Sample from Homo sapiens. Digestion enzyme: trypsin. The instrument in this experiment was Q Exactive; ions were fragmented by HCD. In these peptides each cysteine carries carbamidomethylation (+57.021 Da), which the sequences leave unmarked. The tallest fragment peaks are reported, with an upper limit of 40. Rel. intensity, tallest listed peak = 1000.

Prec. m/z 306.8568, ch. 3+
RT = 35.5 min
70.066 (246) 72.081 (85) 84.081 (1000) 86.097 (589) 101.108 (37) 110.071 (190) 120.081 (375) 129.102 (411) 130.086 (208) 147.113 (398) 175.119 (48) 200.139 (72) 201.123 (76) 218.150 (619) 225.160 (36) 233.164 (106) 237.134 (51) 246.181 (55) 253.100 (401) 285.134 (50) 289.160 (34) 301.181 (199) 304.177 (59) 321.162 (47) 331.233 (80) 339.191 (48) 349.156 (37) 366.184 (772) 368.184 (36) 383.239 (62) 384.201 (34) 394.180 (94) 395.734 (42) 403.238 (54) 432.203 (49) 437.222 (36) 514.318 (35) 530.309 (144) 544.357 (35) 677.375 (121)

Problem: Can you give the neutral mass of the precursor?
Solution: Computed: 917.549 Da. Method: (m/z − 1.00728) × 3.

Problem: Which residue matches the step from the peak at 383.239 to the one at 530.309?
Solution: Gap 147.070: phenylalanine (F), residue mass 147.068.

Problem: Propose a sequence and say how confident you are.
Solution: KLFFHVK
Confidence: 0.99

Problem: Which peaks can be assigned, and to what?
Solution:
72.08  immonium V
84.08  immonium K-NH3
86.10  immonium L/I
101.11  a1
110.07  immonium H
120.08  immonium F
129.10  y1-H2O
130.09  y1-NH3
147.11  y1
225.16  b2-NH3
246.18  y2
301.18  precursor-NH3+++
339.19  y5++
383.24  y3
384.20  FHV internal
395.73  y6++
432.20  FFH internal
530.31  y4
677.38  y5

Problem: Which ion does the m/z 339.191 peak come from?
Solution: mz=339.191; ion=y5++; description=the last 5 residues (FFHVK), charge 2+

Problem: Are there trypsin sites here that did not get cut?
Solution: Total missed: 1 (after K1).